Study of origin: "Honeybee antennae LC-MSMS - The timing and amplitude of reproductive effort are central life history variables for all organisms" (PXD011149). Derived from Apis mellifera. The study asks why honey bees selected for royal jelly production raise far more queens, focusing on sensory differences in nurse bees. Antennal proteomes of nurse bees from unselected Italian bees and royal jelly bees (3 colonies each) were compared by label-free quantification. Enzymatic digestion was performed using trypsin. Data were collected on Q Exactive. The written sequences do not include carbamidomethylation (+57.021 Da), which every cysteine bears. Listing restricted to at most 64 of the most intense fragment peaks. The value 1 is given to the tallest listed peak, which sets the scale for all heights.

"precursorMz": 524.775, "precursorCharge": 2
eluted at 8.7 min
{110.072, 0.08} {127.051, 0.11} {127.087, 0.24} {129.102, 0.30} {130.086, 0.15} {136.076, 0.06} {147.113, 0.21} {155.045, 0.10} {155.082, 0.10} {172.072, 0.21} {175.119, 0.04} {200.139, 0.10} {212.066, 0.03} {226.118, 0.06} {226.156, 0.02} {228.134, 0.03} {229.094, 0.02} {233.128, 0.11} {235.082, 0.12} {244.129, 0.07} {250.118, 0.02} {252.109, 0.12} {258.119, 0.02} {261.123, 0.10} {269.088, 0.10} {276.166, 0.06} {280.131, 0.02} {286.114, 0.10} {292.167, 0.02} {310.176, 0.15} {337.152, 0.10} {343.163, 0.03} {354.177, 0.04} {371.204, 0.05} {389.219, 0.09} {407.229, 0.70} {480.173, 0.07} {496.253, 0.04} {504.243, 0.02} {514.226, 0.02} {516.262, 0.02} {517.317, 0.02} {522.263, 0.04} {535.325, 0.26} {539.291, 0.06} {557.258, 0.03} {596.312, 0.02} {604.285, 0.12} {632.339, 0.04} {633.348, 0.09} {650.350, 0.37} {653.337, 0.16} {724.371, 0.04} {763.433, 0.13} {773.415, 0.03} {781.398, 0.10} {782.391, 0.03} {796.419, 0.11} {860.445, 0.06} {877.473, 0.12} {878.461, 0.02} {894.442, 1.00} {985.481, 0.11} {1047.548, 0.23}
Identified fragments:
y1-H2O	129.102
y1-NH3	130.086
imm Y	136.076
y1	147.113
b2-NH3	155.045
b2	172.072
a3	258.119
b3-NH3	269.088
b3	286.114
y2-H2O	292.167
y2	310.176
NID internal	343.163
y3-H2O	389.219
y3	407.229
DKPY internal	504.243
b5	514.226
parent-NH3++	516.262
y4-H2O	517.317
y4	535.325
y5-H2O	632.339
y5	650.350
y6	763.433
y7-NH3	860.445
y7	877.473
Top candidate: GNNIDKPYK
Estimated confidence: 99%
Modifications: none
Formula: C46H73N13O15
Matched intensity: 46%
Source protein: Apolipophorins (LOC408961, A0A7M7SQ18)
Measured neutral mass: 1047.535 Da
Residues whose order the peaks leave open: G1-N2